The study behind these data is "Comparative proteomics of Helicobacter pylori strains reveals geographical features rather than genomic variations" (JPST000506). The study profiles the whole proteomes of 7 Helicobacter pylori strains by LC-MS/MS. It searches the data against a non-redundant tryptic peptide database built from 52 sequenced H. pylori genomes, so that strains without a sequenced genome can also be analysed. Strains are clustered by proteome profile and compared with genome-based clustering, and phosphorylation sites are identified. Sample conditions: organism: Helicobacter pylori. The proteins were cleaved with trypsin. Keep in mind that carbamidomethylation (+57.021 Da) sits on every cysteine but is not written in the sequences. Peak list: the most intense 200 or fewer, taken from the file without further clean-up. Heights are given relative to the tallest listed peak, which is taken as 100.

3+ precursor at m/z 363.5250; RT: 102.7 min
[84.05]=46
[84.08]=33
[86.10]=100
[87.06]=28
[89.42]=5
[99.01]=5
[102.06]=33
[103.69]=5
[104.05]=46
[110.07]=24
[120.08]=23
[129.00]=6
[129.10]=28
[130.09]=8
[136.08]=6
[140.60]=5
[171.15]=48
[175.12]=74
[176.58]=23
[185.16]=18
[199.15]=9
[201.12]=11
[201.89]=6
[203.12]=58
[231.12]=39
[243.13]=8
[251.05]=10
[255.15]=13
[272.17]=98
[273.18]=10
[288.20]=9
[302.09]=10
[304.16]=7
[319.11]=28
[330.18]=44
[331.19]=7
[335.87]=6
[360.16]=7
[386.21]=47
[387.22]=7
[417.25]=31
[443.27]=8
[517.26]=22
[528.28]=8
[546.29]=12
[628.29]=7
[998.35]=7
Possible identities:
1. MVVIEMNPR (prob. 0.99)
PTMs: none
Formula: C46H81N13O13S2
Precursor error: +1.2 ppm
Matched intensity: 69%
Protein: Carbamoyl phosphate synthase large chain (carB, O25577)
Protein's organism: Helicobacter pylori
Measured neutral mass: 1087.553 Da
Peak labels: immonium L/I 86.10; y2 272.17; y1 175.12; a2 203.12; internal-VV-28 171.15; y3 386.21; immonium E-18 84.05; immonium M 104.05; b3 330.18; b2 231.12; immonium E 102.06; immonium N 87.06; y4 517.26; y2-17 255.15; y2 iso1 273.18; internal-VV 199.15; b4 443.27; internal-IE 243.13; y3 iso1 387.22; y5-18 628.29; b3 iso1 331.19